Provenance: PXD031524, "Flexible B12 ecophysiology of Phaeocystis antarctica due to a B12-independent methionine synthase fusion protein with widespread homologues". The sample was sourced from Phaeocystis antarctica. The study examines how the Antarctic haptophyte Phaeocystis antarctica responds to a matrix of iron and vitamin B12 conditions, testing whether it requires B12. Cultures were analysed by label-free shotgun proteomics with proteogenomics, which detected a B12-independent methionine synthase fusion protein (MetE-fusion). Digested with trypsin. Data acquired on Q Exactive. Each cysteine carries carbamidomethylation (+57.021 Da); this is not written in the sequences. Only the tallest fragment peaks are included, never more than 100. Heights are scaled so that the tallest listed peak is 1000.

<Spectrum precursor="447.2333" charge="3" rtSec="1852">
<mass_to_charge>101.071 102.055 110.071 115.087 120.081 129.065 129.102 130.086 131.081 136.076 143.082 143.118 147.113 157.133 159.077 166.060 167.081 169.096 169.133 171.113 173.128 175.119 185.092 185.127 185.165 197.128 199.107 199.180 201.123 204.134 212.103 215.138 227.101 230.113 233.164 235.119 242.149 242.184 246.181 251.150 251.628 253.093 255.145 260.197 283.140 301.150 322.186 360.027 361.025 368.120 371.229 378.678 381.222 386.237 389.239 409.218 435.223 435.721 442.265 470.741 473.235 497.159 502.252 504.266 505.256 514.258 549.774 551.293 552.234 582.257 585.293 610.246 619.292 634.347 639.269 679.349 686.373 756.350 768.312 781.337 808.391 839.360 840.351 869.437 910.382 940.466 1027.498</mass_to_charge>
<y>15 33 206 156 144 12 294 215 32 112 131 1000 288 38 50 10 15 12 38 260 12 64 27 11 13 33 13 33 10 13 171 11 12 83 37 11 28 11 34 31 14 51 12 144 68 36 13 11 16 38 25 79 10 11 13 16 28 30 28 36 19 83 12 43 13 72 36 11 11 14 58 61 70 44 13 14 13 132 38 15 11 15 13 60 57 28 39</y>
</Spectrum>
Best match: AVAASALHDDELK (confidence 0.99)
Elemental formula: C57H94N16O21
Monoisotopic mass: 1338.6779 Da
Bond coverage: 11 of 12
Protein's organism: Phaeocystis antarctica
Precursor neutral mass: 1338.678 Da
Order not fixed by the main ion series: A1-V2
Identified fragments: 143.118: a_2, 129.102: y_1-H2O, 147.113: y_1, 171.113: b_2, 130.086: y_1-NH3, 110.071: H immonium, 212.103: AAS-H2O internal, 115.087: AA-CO internal, 260.197: y_2, 756.350: y_6, 143.082: AA internal, 497.159: HDDE internal, 230.113: AAS internal, 378.678: y_6^2, 514.258: y_9^2, 619.292: y_5, 869.437: y_7, 585.293: y_11^2, 253.093: HD internal, 159.077: AS internal, 504.266: y_4, 1027.498: y_9, 368.120: HDD internal, 157.133: AL-CO internal, 470.741: y_8^2, 301.150: AASA internal, 549.774: y_10^2, 102.055: E immonium, 131.081: AS-CO internal, 251.150: LH internal, 435.721: y_7^2 isotope, 242.149: b_3, 940.466: y_8, 435.223: y_7^2, 371.229: y_3-H2O, 409.218: SALH internal, 389.239: y_3, 322.186: ALH internal, 185.127: AL internal, 242.184: y_2-H2O